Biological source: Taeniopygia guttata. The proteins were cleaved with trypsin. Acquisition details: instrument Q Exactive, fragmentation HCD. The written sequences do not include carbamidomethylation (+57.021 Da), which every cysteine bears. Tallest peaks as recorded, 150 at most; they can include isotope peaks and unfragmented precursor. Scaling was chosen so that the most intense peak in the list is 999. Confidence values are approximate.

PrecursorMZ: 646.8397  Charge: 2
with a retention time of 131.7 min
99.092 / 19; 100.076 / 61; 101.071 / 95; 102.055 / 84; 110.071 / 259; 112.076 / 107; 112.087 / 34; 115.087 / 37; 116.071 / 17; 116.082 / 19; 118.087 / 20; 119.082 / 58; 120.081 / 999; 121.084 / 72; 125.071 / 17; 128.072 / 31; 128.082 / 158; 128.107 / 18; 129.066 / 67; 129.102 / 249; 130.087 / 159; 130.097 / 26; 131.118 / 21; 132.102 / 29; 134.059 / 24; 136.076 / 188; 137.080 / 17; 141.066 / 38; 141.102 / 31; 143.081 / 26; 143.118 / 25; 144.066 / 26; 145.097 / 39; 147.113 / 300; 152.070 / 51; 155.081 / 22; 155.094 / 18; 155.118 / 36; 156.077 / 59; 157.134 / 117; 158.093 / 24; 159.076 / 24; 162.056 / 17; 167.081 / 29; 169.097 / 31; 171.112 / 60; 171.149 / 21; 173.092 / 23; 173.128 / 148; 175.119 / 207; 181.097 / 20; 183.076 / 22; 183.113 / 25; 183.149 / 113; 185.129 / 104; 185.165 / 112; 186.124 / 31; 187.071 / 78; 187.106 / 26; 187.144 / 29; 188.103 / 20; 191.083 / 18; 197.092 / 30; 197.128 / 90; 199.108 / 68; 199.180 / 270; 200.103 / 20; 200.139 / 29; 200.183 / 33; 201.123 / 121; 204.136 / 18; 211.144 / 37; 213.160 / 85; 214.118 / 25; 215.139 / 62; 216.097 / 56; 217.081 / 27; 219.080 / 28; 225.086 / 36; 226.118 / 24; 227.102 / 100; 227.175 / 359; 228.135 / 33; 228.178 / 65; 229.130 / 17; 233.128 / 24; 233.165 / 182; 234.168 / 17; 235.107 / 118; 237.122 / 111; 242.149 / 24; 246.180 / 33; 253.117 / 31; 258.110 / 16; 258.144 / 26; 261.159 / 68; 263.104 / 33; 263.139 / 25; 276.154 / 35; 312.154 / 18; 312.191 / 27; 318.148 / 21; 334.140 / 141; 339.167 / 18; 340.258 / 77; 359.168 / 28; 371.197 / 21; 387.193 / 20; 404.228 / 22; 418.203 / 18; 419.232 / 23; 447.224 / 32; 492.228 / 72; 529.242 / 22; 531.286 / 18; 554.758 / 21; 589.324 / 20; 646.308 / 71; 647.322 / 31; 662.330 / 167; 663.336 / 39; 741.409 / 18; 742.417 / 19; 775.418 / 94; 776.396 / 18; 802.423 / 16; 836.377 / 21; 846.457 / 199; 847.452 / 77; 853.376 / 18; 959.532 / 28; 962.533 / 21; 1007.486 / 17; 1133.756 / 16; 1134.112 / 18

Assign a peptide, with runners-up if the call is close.
ADFIALGLSEEK
Reliability: high, 99%

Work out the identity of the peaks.
- imm E, 102.055
- imm F, 120.081
- imm F 13C, 121.084
- y1-H2O, 129.102
- y1-NH3, 130.087
- y1, 147.113
- a2, 159.076
- b2, 187.071
- internal-ALG, 242.149
- y2-H2O, 258.144
- y2, 276.154
- b3, 334.140
- y3-H2O, 387.193
- b4, 447.224
- y4, 492.228
- y6, 662.330
- y6 13C, 663.336
- y7, 775.418
- y8, 846.457
- y9, 959.532

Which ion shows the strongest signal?
The identity of the m/z 120.081 peak is imm F: the immonium ion of phenylalanine.